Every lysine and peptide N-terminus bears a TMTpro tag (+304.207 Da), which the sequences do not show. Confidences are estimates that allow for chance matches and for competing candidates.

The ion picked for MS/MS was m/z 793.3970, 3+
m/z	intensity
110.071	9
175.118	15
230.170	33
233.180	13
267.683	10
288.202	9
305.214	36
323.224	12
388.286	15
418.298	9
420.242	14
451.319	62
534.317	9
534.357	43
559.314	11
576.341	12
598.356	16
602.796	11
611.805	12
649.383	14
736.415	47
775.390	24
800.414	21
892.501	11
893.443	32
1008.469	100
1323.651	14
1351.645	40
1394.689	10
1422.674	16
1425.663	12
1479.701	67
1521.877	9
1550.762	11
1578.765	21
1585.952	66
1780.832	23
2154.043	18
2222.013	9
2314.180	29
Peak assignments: 451.319 y1 +K; 598.356 y2 +M[Oxidation]; 800.414 y4 +SD; 420.242 b1 +D; 576.341 b2 +R; 893.443 b4 +W[Oxidation]D; 1008.469 b5 +D; 611.805 b7++ +LT; 1351.645 b8 +E; 1422.674 b9 +A; 1479.701 b10 +G; 1578.765 b11 +V; 1780.832 b13 +SD; 534.357 y2-CH4SO; 649.383 y3-CH4SO; 736.415 y4-CH4SO; 892.501 y6-CH4SO; 559.314 b2-NH3; 602.796 b7-H2O++; 1323.651 a8; 1394.689 a9; 305.214 cleaved tag
Rank 1: DRW[Oxidation]DDLTEAGVSDM[Oxidation]K
Assignment confidence: medium
Also possible: none

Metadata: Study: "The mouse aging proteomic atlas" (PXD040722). Sample source (organism): Mus musculus. The digest was prepared with trypsin. Spectra were acquired on Orbitrap Fusion Lumos.